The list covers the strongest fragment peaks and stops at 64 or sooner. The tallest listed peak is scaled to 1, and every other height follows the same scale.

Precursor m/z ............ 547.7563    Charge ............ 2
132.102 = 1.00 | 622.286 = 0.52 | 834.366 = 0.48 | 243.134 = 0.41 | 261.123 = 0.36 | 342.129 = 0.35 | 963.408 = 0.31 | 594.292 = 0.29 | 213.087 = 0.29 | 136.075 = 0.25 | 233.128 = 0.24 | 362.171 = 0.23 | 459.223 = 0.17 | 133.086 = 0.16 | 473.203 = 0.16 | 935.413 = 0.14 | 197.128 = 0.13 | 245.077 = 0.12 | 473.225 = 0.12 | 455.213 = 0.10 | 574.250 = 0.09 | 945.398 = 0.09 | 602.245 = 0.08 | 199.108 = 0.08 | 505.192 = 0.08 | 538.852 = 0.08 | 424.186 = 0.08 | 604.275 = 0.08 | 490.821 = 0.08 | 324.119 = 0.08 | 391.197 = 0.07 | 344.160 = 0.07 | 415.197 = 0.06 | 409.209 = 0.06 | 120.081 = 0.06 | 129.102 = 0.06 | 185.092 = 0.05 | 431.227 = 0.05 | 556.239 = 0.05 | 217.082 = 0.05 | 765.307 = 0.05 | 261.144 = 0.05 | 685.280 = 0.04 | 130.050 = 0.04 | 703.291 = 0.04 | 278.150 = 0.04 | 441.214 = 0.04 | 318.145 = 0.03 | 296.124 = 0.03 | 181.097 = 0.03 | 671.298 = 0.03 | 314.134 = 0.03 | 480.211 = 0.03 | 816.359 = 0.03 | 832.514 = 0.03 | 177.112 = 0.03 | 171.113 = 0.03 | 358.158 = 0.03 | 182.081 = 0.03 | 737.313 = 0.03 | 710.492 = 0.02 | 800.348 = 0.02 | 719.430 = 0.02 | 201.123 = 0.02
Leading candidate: YPTPYPDEL (prob. 75%); or PYTPYPDEL (prob. 20%)
Two adjacent residues could be the other way round.
Fragment annotation for the first candidate:
- 132.102: y1+
- 622.286: b5+
- 834.366: b7+
- 243.134: y2-H2O+
- 261.123: b2+
- 342.129: internal PDE
- 963.408: b8+
- 594.292: a5+
- 213.087: internal PD
- 136.075: immonium Y
- 233.128: a2+
- 362.171: b3+
- 459.223: b4+
- 473.203: internal PYPD
- 935.413: a8+
- 245.077: internal DE
- 473.225: y4+
- 455.213: y4-H2O+
- 945.398: b8-H2O+
- 602.245: internal PYPDE
- 199.108: internal PT
- 505.192: internal YPDE
- 604.275: b5-H2O+
- 324.119: internal PDE-H2O
- 344.160: b3-H2O+
- 185.092: internal PD-CO
- 431.227: a4+
- 217.082: internal DE-CO
- 261.144: y2+
- 441.214: b4-H2O+
- 181.097: internal PT-H2O
- 671.298: internal PTPYPD
- 816.359: b7-H2O+
- 171.113: internal PT-CO
- 358.158: y3-H2O+

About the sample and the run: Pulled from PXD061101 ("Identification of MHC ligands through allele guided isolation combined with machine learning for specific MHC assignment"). Sample from Homo sapiens. Sample conditions: strain: LP-1; material: cell line MHC class I immunopeptides; extract: 20% acetonitrile C18 elution. The peptides went into the measurement without being digested by a protease. Fragment spectra were generated by HCD and measured on Q Exactive.